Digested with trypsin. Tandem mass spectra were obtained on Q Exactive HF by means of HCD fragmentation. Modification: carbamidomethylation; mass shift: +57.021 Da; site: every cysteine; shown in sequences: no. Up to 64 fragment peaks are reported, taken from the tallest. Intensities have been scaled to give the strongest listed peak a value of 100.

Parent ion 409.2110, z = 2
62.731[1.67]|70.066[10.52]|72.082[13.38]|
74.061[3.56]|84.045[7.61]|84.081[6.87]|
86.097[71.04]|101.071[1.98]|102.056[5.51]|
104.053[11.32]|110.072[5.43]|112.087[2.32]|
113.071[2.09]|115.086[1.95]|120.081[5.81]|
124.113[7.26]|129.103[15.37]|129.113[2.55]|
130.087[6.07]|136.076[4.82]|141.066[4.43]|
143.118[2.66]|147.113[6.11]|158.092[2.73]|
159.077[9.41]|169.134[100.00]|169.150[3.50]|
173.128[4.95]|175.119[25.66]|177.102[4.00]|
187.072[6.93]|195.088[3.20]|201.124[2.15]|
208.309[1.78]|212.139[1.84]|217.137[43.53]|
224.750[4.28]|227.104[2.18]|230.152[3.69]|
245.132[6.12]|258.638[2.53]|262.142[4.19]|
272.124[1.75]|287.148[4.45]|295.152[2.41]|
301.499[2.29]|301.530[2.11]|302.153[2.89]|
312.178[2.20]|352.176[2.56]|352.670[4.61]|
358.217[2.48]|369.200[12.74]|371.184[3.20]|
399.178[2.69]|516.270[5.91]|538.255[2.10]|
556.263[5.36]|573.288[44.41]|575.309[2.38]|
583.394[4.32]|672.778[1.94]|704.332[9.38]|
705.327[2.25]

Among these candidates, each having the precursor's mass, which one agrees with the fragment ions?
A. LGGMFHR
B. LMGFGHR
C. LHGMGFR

Answer: B

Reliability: 99%
Interpreted peaks:
immonium L/I 86.10
immonium M 104.05
immonium H 110.07
immonium R-NH3 112.09
immonium F 120.08
immonium R 129.11
y(1)-NH3 158.09
y(1) 175.12
GH internal 195.09
a(2) 217.14
b(2) 245.13
y(4)^2+ 258.64
y(5)^2+ 287.15
y(2)-NH3 295.15
b(3) 302.15
y(2) 312.18
y(3)-NH3 352.18
y(6)^2+ 352.67
y(3) 369.20
GFGH internal 399.18
y(4) 516.27
y(5)-NH3 556.26
y(5) 573.29
y(6) 704.33